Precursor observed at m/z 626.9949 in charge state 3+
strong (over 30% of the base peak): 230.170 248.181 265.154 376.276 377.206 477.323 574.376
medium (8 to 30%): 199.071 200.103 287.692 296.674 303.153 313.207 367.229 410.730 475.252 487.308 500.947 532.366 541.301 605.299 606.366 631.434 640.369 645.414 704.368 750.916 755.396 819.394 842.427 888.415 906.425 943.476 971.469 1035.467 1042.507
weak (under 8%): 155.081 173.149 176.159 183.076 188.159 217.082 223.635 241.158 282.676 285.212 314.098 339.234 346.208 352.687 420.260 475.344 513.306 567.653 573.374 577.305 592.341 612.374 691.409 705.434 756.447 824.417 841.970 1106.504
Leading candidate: [+229.1629]-M[+15.9949]PMVDSEAQAPTK[+229.1629] [95%]
Molecular formula: C74[13C]8H137N17[15N]2O26S2 | Error: -0.2 ppm | Backbone bonds with an ion: 11 of 12 | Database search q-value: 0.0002 | Protein's organism: Rattus norvegicus | Observed mass: 1877.963 Da | Stretches of unproven order: P2-M3
Matched peaks:
y1: 376.276
y2: 477.323
y3: 574.376
y3^2: 287.692
y4: 645.414
b1: 377.206
b3: 605.299
b4: 704.368
b5: 819.394
b6: 906.425
b7: 1035.467
b8: 1106.504
y5-NH3: 756.447
b3-CH4SO: 541.301
b4-CH4SO: 640.369
b5-CH4SO: 755.396
b6-CH4SO: 842.427
b6-H2O: 888.415
b7-CH4SO: 971.469
b8-CH4SO: 1042.507
a3: 577.305
SE-H2O internal: 199.071
AQ internal: 200.103
SE internal: 217.082
tag ion: 230.170

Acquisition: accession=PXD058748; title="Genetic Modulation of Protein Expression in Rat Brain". The sample is from Rattus norvegicus. Experimental condition: material: whole brain. Proteolysis was carried out with trypsin. Fragmentation was carried out by HCD, with Orbitrap Fusion as the instrument.